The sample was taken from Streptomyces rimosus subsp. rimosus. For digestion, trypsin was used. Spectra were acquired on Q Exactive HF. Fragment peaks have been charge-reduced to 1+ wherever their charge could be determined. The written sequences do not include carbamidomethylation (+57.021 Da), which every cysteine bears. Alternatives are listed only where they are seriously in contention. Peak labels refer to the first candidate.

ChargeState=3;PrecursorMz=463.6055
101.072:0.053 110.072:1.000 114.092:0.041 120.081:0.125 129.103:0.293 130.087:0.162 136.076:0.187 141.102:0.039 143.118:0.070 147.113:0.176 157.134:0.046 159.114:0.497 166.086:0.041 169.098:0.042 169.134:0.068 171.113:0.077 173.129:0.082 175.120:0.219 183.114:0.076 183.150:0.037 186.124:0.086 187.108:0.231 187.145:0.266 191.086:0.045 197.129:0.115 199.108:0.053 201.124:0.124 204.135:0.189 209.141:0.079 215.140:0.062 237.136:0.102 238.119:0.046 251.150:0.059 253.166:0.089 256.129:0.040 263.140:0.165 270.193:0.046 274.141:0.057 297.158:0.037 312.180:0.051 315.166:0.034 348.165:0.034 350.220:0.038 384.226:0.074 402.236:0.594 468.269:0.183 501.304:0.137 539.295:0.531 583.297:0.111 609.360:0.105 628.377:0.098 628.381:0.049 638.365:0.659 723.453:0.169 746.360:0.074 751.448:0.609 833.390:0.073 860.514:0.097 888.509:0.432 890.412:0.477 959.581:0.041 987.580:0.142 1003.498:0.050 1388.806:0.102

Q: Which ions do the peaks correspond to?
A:
110.072: Imm-H
129.103: y1-H2O
130.087: y1-NH3
147.113: y1
169.134: int VP-CO
171.113: int PT-CO
175.120: b3-H2O(2+)
186.124: y2-H2O
187.108: y2-NH3
197.129: int VP
199.108: int PT
204.135: y2
209.141: int HV-CO
237.136: int HV
238.119: int PTG-H2O
251.150: int IH
253.166: b2-NH3
256.129: int PTG
270.193: b2
350.220: b3-NH3
384.226: y4-H2O
402.236: y4
501.304: y5
539.295: b5
638.365: b6
723.453: a7
751.448: b7
860.514: a8
888.509: b8
959.581: a9
987.580: b9
1388.806: precursor

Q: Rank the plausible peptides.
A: LRPGDVIHVPTGK
Assignment confidence: almost certain, 99%

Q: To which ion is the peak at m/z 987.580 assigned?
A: Identity of m/z 987.580: b9 - the first 9 residues (LRPGDVIHV), charge 1+.

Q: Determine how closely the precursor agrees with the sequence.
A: Theory gives m/z 463.6051; the error is then +0.8 ppm.

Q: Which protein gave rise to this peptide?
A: Ski2-like helicase (SRIMR7_33485, A0ABY3ZA98), residues 581 to 593.